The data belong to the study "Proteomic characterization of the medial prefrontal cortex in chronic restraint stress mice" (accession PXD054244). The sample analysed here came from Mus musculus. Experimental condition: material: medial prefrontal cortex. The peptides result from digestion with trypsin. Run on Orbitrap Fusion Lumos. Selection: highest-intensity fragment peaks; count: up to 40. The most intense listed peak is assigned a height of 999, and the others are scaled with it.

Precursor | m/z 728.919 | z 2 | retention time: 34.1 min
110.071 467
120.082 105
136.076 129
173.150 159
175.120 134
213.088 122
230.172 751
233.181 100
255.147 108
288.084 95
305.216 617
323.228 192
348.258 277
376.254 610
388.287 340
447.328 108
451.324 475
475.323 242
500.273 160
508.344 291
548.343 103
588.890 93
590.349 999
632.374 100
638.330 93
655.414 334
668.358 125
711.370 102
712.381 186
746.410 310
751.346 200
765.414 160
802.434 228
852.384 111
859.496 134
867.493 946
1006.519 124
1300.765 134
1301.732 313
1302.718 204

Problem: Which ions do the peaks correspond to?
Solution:
451.32  y1
508.34  y2
655.41  y3
867.49  y5
376.25  b1
475.32  b2
590.35  b3
802.43  b5
1006.52  b7
348.26  a1
447.33  a2
213.09  internal DP
120.08  immonium F
305.22  cleaved tag

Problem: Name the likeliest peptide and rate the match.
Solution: (+304.21)-AVDPDFGK(+304.21) (0.99)

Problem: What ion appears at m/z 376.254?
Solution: At m/z 376.254 the ion is b1, which denotes the first residue (A), charge 1+.

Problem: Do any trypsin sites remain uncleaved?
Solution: No missed sites.